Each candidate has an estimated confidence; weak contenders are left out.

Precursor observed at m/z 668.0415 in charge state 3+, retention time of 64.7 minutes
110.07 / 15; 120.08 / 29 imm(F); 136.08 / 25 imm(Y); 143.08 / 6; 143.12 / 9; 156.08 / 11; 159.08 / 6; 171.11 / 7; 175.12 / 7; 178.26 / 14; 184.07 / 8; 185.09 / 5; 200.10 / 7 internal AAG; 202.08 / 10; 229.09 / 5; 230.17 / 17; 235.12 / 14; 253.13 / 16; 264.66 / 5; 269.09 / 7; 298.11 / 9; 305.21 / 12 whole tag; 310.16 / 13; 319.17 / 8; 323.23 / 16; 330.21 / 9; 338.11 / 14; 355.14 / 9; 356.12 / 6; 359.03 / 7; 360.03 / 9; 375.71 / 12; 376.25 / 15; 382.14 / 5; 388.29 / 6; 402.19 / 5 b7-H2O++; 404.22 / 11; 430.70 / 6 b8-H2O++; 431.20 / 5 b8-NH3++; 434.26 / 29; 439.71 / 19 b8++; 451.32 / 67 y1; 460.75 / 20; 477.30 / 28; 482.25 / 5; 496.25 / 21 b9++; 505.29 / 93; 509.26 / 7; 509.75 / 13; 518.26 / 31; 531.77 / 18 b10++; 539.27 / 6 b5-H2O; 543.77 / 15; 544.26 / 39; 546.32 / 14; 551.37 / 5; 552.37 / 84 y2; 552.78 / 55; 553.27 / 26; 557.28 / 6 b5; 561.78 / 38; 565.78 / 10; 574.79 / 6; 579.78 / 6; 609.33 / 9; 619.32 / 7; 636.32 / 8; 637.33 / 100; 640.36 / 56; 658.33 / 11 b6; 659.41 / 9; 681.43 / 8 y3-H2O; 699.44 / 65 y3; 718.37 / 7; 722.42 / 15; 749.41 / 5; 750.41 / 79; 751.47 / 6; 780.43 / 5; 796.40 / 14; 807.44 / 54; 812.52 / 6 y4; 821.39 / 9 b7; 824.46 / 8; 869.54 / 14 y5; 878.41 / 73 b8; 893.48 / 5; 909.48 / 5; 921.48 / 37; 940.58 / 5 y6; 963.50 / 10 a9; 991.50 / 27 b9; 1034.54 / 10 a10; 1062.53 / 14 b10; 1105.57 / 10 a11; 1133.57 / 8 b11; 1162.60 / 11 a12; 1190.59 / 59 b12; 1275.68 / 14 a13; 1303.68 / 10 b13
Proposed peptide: RANNTTYGLAAGLFTK(tmtpro)
Confidence in the match: 99%
Lower-ranked matches: none in contention
Mods: a TMTpro tag on K16; Calculated monoisotopic mass: 2001.0968 Da; Error: +2.9 ppm; Share of listed intensity explained: 37%; Bonds covered: 11 of 15; From protein: Aldehyde dehydrogenase 1A1 (Aldh1a1, P24549); Location: 420-435; Organism: Mus musculus; Precursor neutral mass: 2001.103 Da; Residues whose order the peaks leave open: R1-T5

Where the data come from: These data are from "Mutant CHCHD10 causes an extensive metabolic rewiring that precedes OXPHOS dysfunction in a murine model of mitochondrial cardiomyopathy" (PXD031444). Species sampled: Mus musculus. Sample details: material: heart. The peptides result from digestion with trypsin. Instrument and fragmentation method: Orbitrap Fusion Lumos, HCD.